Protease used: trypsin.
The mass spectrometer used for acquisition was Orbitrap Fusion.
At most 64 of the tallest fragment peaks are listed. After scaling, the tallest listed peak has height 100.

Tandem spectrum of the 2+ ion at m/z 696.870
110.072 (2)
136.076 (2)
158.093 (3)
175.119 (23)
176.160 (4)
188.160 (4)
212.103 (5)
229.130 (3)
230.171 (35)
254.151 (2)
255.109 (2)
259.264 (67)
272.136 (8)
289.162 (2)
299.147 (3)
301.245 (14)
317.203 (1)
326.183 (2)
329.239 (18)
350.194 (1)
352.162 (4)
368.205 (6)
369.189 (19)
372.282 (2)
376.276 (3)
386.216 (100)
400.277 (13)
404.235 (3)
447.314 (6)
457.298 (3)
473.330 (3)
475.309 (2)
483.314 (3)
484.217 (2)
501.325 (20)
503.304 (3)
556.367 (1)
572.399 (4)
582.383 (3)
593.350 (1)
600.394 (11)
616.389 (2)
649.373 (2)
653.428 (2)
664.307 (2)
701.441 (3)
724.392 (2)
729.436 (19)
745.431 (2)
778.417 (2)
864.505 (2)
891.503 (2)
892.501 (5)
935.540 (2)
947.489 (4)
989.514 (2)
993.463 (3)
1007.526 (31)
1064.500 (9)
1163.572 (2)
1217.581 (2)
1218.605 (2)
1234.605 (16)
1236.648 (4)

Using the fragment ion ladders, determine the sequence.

Taking the precursor at m/z 696.870 with its charge of 2+, we get a neutral mass of 1391.725 Da.

y series, C-terminal end first, starting from the mass of water plus a proton (19.018):
y1 175.119: +156.101 = R
y2 289.162: +114.043 = N
y3 386.216: +97.054 = P
y5 664.307: +278.091 = a gap that may be D + Y, or F + M, or M + M(+15.99) (this step gives no order)
y 993.463: +329.156 = an open gap
y 1064.500: +71.037 = A
Remainder from the last y ion to MH+: 328.23 = V with the terminal +229.16

From the N-terminus, the b series, with one proton (1.007) as its origin:
b1 329.239: +328.232 = V with the terminal +229.16
b2 400.277: +71.038 = A
b3 501.325: +101.048 = T
b4 600.394: +99.069 = V
b5 729.436: +129.042 = E
b6 892.501: +163.065 = Y
b7 1007.526: +115.025 = D
Between the last b ion and the whole peptide (MH+ - H2O): 367.20 = an open gap

We match the spectrum to (tmt)-VATVEYDPNR, calculated mass 1391.725 Da.

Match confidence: 99%
Interpreted peaks:
136.076  imm. Y
158.093  y1-NH3
175.119  y1
212.103  internal PN
230.171  cleaved tag
272.136  y2-NH3
289.162  y2
301.245  a1
329.239  b1
368.205  y3-H2O
369.189  y3-NH3
372.282  a2
386.216  y3
400.277  b2
473.330  a3
483.314  b3-H2O
484.217  y4-NH3
501.325  b3
572.399  a4
582.383  b4-H2O
600.394  b4
664.307  y5
701.441  a5
729.436  b5
864.505  a6
892.501  b6
989.514  b7-H2O
993.463  y8
1007.526  b7
1064.500  y9
Likely co-fragmented peptide: (tmt)-SSVLESDAK(tmt), 2+, precursor 697.40. Ions: y1 376.276, b2 404.235, y2 447.314, b3 503.304, b4 616.389, y4 649.373, b5 745.431, y5 778.417, y6 891.503, b7 947.489